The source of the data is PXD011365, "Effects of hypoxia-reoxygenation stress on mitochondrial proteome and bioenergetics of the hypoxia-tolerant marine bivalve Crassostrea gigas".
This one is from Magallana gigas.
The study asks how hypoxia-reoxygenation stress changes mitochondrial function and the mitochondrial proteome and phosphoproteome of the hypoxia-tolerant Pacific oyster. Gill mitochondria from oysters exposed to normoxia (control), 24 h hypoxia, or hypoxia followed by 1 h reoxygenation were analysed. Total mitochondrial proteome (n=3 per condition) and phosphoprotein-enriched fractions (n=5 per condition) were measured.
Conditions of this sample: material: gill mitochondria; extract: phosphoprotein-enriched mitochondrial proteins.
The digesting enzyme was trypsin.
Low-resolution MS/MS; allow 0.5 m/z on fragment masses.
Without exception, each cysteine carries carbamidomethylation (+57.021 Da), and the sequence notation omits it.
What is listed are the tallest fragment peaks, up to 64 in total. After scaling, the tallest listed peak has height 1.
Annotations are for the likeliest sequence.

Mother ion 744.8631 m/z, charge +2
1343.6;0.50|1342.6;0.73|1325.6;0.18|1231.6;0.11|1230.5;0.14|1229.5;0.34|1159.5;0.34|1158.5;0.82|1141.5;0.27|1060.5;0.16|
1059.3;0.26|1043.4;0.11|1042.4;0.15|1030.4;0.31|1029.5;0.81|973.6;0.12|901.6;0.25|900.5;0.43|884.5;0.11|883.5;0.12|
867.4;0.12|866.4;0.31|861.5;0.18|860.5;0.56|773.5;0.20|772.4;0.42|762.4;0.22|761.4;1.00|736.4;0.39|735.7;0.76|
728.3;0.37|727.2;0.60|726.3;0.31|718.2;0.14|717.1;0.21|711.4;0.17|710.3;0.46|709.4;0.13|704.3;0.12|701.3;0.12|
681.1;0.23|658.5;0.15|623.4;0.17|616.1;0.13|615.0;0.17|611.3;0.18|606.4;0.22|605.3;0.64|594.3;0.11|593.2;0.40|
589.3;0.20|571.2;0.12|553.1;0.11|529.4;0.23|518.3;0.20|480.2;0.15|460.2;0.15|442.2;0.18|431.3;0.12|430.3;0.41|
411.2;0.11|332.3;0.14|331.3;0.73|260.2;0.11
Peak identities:
m/z 260.2: y2 +IK
m/z 331.3: y3 +A
m/z 430.3: y4 +V
m/z 529.4: y5 +V
m/z 658.5: y6 +E
m/z 772.4: y7 +N
m/z 900.5: y8 +Q
m/z 1029.5: y9 +E
m/z 623.4: y11++ +SE
m/z 681.1: y12++ +D
m/z 460.2: b5
m/z 589.3: b6 +E
m/z 717.1: b7 +Q
m/z 1059.3: b10 +NEV
m/z 1229.5: b12 +VA
m/z 1342.6: b13 +I
m/z 883.5: y8-NH3
m/z 442.2: b5-H2O
m/z 571.2: b6-H2O
m/z 1042.4: b10-NH3
m/z 1141.5: b11-NH3
m/z 1325.6: b13-NH3
m/z 1158.5: b11 or y10
m/z 735.7: precursor-H2O++
m/z 431.3: y4 13C
m/z 773.5: y7 13C
m/z 901.6: y8 13C
m/z 1030.4: y9 13C
m/z 1043.4: b10-NH3 13C
m/z 1230.5: b12 13C
m/z 1343.6: b13 13C
Peptide: GADSEEQNEVVAIK, near certain
PTMs: none; Chemical formula: C61H101N17O26; Calculated monoisotopic mass: 1487.7104 Da; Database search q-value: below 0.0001; Observed mass: 1487.712 Da